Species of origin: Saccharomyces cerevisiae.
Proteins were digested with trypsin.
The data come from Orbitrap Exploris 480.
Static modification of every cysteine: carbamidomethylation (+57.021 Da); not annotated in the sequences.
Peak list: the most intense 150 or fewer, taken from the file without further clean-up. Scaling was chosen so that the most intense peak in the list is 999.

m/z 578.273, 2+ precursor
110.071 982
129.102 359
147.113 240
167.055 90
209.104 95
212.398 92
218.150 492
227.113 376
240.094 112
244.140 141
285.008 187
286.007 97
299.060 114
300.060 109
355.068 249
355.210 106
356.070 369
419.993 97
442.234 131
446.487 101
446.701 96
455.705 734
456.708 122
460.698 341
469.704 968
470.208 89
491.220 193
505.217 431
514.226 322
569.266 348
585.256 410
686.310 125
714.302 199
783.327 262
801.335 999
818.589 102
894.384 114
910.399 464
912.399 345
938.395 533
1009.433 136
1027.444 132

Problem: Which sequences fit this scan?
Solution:
1. SRPEDESHAK	0.99

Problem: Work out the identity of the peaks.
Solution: b7 (801.335); immonium H (110.071); b8++ (469.704); b8 (938.395); y2 (218.150); a8 (910.399); b9++ (505.217); b5 (585.256); b2-NH3 (227.113); y1-H2O (129.102); prec-H2O++ (569.266); y8 (912.399); b8-H2O++ (460.698); b7-H2O (783.327); y1 (147.113); b6 (714.302); b2 (244.140); b9 (1009.433); y4 (442.234); y6 (686.310); y8-H2O (894.384); y3 (355.210); internal HA (209.104); b8++ isotope (470.208)

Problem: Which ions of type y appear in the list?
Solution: y1, y2, y3, y4, y6 and y8.